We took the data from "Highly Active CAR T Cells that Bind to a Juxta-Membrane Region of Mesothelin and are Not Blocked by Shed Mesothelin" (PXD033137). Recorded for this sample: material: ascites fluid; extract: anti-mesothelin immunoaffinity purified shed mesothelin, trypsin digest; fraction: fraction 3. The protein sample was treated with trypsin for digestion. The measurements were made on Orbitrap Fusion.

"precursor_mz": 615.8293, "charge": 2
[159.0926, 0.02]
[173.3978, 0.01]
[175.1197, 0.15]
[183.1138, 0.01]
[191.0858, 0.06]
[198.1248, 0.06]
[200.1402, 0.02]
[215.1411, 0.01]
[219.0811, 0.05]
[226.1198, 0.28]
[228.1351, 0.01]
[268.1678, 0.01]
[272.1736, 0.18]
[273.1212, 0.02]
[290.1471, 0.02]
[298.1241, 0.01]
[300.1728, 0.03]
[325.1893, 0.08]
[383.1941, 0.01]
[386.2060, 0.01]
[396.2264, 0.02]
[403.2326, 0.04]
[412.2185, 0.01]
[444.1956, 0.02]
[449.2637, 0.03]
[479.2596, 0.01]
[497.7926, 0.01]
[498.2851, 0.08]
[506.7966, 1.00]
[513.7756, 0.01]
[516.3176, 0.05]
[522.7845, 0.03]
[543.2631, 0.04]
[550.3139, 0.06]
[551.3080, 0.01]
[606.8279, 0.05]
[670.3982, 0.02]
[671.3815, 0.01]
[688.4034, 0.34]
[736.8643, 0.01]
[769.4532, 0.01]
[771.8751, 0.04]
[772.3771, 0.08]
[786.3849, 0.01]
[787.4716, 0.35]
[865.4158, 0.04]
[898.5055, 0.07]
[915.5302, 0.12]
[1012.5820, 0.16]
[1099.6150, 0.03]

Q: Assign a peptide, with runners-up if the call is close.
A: MSPQVATLIDR
Estimated probability: 99%
Next best: none in contention

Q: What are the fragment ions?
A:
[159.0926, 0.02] ?
[173.3978, 0.01] ?
[175.1197, 0.15] y1
[183.1138, 0.01] ?
[191.0858, 0.06] a2
[198.1248, 0.06] int. PQ-CO
[200.1402, 0.02] int. QV-CO
[215.1411, 0.01] int. TL
[219.0811, 0.05] b2
[226.1198, 0.28] int. PQ
[228.1351, 0.01] int. QV
[268.1678, 0.01] ?
[272.1736, 0.18] ?
[273.1212, 0.02] y2-NH3
[290.1471, 0.02] y2
[298.1241, 0.01] b3-H2O
[300.1728, 0.03] ?
[325.1893, 0.08] int. PQV
[383.1941, 0.01] ?
[386.2060, 0.01] y3-NH3
[396.2264, 0.02] int. PQVA
[403.2326, 0.04] y3
[412.2185, 0.01] int. SPQV
[444.1956, 0.02] b4
[449.2637, 0.03] y8-H2O²⁺
[479.2596, 0.01] ?
[497.7926, 0.01] y9-H2O²⁺
[498.2851, 0.08] y9-NH3²⁺
[506.7966, 1.00] y9²⁺
[513.7756, 0.01] ?
[516.3176, 0.05] y4
[522.7845, 0.03] ?
[543.2631, 0.04] b5
[550.3139, 0.06] y10²⁺
[551.3080, 0.01] ?
[606.8279, 0.05] p-H2O²⁺
[670.3982, 0.02] y6-H2O
[671.3815, 0.01] y6-NH3
[688.4034, 0.34] y6
[736.8643, 0.01] ?
[769.4532, 0.01] ?
[771.8751, 0.04] ?
[772.3771, 0.08] ?
[786.3849, 0.01] ?
[787.4716, 0.35] y7
[865.4158, 0.04] ?
[898.5055, 0.07] y8-NH3
[915.5302, 0.12] y8
[1012.5820, 0.16] y9
[1099.6150, 0.03] y10